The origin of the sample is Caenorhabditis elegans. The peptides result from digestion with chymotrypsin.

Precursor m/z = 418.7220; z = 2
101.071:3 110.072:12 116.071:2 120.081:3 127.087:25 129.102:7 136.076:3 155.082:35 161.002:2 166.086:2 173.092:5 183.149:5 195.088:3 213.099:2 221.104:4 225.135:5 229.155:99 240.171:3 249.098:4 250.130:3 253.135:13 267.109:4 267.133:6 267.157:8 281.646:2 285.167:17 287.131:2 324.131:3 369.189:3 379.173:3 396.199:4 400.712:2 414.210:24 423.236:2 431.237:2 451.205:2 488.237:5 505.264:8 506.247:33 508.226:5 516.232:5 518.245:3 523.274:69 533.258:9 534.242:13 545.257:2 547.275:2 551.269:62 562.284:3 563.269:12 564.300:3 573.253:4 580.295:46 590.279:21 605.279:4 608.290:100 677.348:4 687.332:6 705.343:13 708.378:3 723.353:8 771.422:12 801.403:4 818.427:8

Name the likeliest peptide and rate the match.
{"QREHGPL": "firm"}

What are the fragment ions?
101.071 a1 | 110.072 immonium H | 127.087 int GP-CO | 155.082 int GP | 195.088 int HG | 229.155 y2 | 249.098 int EH-H2O | 267.109 int EH | 267.133 b4-H2O++ | 267.157 b2-H2O | 285.167 b2 | 324.131 int EHG | 396.199 b3-H2O | 414.210 b3 | 423.236 y4 | 523.274 a4 | 533.258 b4-H2O | 534.242 b4-NH3 | 551.269 b4 | 580.295 a5 | 590.279 b5-H2O | 608.290 b5 | 677.348 a6 | 687.332 b6-H2O | 705.343 b6 | 708.378 y6

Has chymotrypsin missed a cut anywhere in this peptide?
Count: 0.

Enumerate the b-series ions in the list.
b2, b3, b4, b5 and b6.

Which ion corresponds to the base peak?
The identity of the m/z 608.290 peak is b5: the first 5 residues (QREHG), charge 1+.

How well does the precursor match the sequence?
Calculated m/z: 418.7223; error: -0.7 ppm.